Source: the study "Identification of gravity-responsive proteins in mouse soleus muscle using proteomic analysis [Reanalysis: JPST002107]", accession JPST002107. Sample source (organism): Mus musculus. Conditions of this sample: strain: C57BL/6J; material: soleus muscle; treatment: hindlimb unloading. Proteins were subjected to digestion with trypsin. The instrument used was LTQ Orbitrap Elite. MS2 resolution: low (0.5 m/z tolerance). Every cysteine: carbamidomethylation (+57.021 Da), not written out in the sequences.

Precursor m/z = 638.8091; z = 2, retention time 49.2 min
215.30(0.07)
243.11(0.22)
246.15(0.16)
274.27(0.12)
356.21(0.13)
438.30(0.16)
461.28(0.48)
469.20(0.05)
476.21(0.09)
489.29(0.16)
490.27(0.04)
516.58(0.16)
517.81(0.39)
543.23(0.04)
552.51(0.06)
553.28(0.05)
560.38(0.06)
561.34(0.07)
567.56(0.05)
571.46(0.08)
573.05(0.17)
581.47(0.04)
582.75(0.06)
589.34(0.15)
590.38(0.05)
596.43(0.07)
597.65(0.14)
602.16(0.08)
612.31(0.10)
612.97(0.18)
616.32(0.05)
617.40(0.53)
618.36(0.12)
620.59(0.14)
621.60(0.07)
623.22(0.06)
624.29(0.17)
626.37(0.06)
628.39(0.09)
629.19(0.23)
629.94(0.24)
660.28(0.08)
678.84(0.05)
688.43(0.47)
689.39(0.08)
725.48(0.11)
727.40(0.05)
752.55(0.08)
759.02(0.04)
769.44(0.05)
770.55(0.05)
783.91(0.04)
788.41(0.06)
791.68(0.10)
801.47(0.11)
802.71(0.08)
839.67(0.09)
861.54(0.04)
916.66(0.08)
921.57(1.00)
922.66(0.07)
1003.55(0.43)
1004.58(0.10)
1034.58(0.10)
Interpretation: (carb)-MVSDIAGAWQR (confidence 50%)
Neutral mass: 1275.604 Da
Peak assignments:
215.30(0.07) (unknown)
243.11(0.22) (unknown)
246.15(0.16) (a2)
274.27(0.12) (b2)
356.21(0.13) (unknown)
438.30(0.16) (unknown)
461.28(0.48) (unknown)
469.20(0.05) (unknown)
476.21(0.09) (b4)
489.29(0.16) (y3)
490.27(0.04) (y3 M+1)
516.58(0.16) (unknown)
517.81(0.39) (unknown)
543.23(0.04) (unknown)
552.51(0.06) (unknown)
553.28(0.05) (unknown)
560.38(0.06) (y4)
561.34(0.07) (a5)
567.56(0.05) (unknown)
571.46(0.08) (b5-H2O)
573.05(0.17) (unknown)
581.47(0.04) (unknown)
582.75(0.06) (unknown)
589.34(0.15) (b5)
590.38(0.05) (b5 M+1)
596.43(0.07) (unknown)
597.65(0.14) (unknown)
602.16(0.08) (unknown)
612.31(0.10) (unknown)
612.97(0.18) (unknown)
616.32(0.05) (unknown)
617.40(0.53) (y5)
618.36(0.12) (y5 M+1)
620.59(0.14) (unknown)
621.60(0.07) (unknown)
623.22(0.06) (unknown)
624.29(0.17) (unknown)
626.37(0.06) (unknown)
628.39(0.09) (unknown)
629.19(0.23) (unknown)
629.94(0.24) (prec-H2O(2+))
660.28(0.08) (b6)
678.84(0.05) (unknown)
688.43(0.47) (y6)
689.39(0.08) (y6 M+1)
725.48(0.11) (unknown)
727.40(0.05) (unknown)
752.55(0.08) (unknown)
759.02(0.04) (unknown)
769.44(0.05) (unknown)
770.55(0.05) (b8-H2O)
783.91(0.04) (unknown)
788.41(0.06) (b8)
791.68(0.10) (unknown)
801.47(0.11) (y7)
802.71(0.08) (unknown)
839.67(0.09) (unknown)
861.54(0.04) (unknown)
916.66(0.08) (y8)
921.57(1.00) (unknown)
922.66(0.07) (unknown)
1003.55(0.43) (y9)
1004.58(0.10) (y9 M+1)
1034.58(0.10) (unknown)